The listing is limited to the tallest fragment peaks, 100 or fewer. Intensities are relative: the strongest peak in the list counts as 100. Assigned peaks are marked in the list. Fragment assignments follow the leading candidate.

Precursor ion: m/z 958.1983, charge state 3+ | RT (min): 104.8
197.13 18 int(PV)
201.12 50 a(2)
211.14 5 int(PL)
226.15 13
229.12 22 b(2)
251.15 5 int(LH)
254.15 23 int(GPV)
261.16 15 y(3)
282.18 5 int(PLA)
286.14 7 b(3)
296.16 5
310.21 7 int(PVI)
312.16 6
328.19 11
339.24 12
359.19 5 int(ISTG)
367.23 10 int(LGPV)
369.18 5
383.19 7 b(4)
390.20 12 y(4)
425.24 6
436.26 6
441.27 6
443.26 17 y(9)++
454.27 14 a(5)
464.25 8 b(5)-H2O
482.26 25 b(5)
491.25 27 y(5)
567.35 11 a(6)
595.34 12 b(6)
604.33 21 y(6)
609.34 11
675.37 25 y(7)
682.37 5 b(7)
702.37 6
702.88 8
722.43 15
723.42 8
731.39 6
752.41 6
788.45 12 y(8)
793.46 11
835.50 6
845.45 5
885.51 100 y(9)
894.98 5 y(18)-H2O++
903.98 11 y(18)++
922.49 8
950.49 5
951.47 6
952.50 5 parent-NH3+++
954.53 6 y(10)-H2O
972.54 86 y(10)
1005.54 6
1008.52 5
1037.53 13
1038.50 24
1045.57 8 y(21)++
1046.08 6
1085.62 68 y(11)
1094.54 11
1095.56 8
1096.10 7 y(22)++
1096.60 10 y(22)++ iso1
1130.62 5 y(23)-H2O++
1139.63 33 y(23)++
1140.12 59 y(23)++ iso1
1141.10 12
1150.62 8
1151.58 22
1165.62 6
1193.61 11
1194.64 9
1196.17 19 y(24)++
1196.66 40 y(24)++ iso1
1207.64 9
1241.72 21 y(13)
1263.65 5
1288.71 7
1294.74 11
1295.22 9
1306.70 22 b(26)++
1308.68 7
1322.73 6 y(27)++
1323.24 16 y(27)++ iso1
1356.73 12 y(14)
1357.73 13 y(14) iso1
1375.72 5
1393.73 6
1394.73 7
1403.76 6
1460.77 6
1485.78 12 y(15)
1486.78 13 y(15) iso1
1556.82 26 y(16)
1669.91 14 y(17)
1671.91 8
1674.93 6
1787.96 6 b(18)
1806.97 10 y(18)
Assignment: DLGPVISTGLLHLAEDGVLSPLALTEGGK (prob. 99%)
Mods: none | Calculated monoisotopic mass: 2871.5593 Da | Mass error: +4.8 ppm | Explained intensity: 71% | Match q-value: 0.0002 | From protein: Ubiquitin carboxyl-terminal hydrolase BAP1 (BAP1, Q92560) | Protein's organism: Homo sapiens

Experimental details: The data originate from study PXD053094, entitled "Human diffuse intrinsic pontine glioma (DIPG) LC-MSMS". organism=Homo sapiens. The protein sample was treated with trypsin for digestion. Spectra were recorded on Q Exactive HF using HCD fragmentation.